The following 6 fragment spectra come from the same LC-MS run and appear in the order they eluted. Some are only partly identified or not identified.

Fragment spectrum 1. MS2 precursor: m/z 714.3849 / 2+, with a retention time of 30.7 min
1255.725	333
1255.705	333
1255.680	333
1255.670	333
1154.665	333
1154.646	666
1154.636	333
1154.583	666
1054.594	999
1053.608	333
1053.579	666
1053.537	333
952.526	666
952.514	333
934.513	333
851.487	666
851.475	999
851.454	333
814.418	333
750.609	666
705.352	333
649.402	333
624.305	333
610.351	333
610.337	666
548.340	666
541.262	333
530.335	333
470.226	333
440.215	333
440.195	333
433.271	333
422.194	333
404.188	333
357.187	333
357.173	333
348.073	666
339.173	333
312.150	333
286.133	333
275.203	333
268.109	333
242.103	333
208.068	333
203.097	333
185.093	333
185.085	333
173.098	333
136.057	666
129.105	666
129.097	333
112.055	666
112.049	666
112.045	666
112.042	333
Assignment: ATTTTTTTTATTKK [near certain]
Calculated monoisotopic mass: 1426.7515 Da; Intensity explained: 19%; Protein match: Uncharacterized protein (CHLRE_07g349200v5, A0A2K3DL49); Position in protein: 139-152; Residues the ladder does not order: A1-T2, A10-T12
Interpreted peaks: 275.203: y2 | 357.173: b4-H2O | 530.335: y5-H2O | 548.340: y5 | 851.487: y8 | 934.513: y9-H2O | 952.526: y9 | 1053.579: y10 | 1154.636: y11 | 1255.670: y12

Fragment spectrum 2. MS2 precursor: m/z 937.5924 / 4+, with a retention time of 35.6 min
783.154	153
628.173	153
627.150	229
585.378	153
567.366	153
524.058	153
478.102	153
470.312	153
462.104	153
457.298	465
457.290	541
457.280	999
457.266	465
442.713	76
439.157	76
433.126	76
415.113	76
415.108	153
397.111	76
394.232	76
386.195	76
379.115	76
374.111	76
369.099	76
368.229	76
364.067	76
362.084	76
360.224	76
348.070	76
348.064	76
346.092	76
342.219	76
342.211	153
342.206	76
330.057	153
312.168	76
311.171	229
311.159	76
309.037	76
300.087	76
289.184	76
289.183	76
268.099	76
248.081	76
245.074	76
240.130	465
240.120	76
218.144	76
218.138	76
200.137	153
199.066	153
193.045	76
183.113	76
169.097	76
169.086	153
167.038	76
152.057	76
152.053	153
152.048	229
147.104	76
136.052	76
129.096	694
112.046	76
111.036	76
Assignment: KAAAKDDS(ph)DDDEEDS(ph)DDDDDDEDM(ox)EEAKPAAAK [very likely]
Calculated monoisotopic mass: 3746.2983 Da; Intensity explained: 20%; Protein match: RRM domain-containing protein (CHLRE_06g275100v5, A0A2K3DNK6); Position in protein: 172-204; Residues the ladder does not order: K1-A2, D6-A27, A31-K33
Interpreted peaks: 183.113: b2-NH3 | 200.137: b2 | 289.184: y3 | 342.211: b4 | 360.224: y4 | 442.713: b9-H3PO4++ | 457.280: y5 | 470.312: b5 | 585.378: y6

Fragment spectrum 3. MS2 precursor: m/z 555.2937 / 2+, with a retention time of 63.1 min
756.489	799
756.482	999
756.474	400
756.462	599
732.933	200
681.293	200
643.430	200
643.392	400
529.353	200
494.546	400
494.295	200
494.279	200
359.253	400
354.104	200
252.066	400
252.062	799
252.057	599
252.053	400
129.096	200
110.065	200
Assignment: S(ph)SVINALLGR [toss-up]; alternatively SS(ph)VINALLGR [long shot]
Protein match: G domain-containing protein (CHLRE_14g616600v5, A0A2K3CXP1); Position in protein: 447-456
Interpreted peaks for the first candidate: 354.104: b3 | 529.353: y5 | 643.392: y6 | 756.474: y7

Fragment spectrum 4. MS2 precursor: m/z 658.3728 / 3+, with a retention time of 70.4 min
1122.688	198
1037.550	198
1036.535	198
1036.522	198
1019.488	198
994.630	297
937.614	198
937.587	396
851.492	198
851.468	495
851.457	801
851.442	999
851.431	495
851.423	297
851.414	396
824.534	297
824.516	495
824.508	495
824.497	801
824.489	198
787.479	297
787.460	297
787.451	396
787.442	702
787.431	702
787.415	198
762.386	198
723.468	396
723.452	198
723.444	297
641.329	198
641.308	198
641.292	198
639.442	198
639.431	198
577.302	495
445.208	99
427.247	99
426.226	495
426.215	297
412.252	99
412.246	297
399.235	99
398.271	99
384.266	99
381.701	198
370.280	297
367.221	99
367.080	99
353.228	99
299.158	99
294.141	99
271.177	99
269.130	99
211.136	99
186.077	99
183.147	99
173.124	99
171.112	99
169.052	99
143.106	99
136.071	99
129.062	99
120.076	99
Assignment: KVAVLGAAGGIGQPLSM(ox)LM(ox)K [very likely]
Calculated monoisotopic mass: 1972.0849 Da; Intensity explained: 27%; Residues the ladder does not order: K1-V4, L5-A7, A8-G10, G12-Q13, P14-L15, S16-K20
Interpreted peaks: 370.280: a4 | 398.271: b4 | 426.226: y7++ | 577.302: y5-CH4SO | 639.431: b7 | 641.292: y5 | 787.442: y7-CH4SO | 824.497: b10 | 851.431: y7 | 937.587: b11 | 1019.488: y9-NH3 | 1036.522: y9

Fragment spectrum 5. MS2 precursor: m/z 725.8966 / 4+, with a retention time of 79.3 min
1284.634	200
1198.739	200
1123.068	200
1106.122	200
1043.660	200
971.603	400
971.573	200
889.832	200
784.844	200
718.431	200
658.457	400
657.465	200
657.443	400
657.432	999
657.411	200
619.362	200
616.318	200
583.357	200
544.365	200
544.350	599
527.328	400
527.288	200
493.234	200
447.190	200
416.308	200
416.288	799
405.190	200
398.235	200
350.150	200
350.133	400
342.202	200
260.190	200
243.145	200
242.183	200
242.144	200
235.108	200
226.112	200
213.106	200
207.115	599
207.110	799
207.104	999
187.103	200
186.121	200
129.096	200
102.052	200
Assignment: SFDVNKPGSEVDELKGGVAGGSILQGVLK [very likely]
Calculated monoisotopic mass: 2899.5291 Da; Intensity explained: 37%; Protein match: Elongation factor Tu, chloroplastic (CHLRE_02g098450v5, A8I232); Position in protein: 252-280; Residues the ladder does not order: S1-F2, V4-G16, G17-A19, G20-I23, G26-K29
Interpreted peaks: 207.115: a2 | 235.108: b2 | 243.145: internal KGG | 350.133: b3 | 416.288: y4 | 527.328: y5-NH3 | 544.350: y5 | 619.362: y14-H2O++ | 657.432: y6 | 971.603: y10 | 1198.739: y13

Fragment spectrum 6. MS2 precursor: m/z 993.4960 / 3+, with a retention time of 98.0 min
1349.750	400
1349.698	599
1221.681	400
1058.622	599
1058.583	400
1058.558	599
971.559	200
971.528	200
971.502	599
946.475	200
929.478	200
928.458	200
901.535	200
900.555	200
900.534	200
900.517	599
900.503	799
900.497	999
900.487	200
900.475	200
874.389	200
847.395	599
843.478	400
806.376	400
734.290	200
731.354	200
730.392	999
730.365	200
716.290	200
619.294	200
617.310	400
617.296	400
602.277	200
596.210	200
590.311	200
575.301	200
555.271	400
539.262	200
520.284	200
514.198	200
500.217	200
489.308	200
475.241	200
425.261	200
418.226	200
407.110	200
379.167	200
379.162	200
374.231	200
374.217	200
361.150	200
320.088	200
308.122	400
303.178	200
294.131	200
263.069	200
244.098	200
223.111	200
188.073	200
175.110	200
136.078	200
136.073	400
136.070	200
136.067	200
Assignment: M(ox)DGSVLDIVSAFQSYGAYSAGLINEAQR [very likely]
Calculated monoisotopic mass: 2977.4128 Da; Intensity explained: 33%; Protein match: dihydroxy-acid dehydratase (CHLRE_03g206600v5, A8IX80); Position in protein: 200-227; Residues the ladder does not order: M1-D2, S4-D7, V9-Y15, G16-Y18, N24-E25, Q27-R28
Interpreted peaks: 136.078: imm Y | 263.069: b2 | 303.178: y2 | 308.122: internal SYG | 320.088: b3 | 361.150: internal QSY-H2O | 374.217: y3 | 379.162: internal QSY | 617.296: y5 | 716.290: b7-H2O | 730.392: y6 | 734.290: b7 | 843.478: y7 | 847.395: b8 | 900.487: y8 | 928.458: b9-H2O | 971.528: y9 | 1058.558: y10 | 1349.698: y13

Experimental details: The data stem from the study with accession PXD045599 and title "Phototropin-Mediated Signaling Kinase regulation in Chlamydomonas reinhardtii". Sample: Chlamydomonas reinhardtii. Phosphoproteomics of Chlamydomonas reinhardtii wild type and phototropin mutant cells to find kinases in the phototropin signaling pathway. Cells were dark acclimated and then exposed to blue light. The enzyme used for digestion was trypsin. Which instrument? TripleTOF 5600.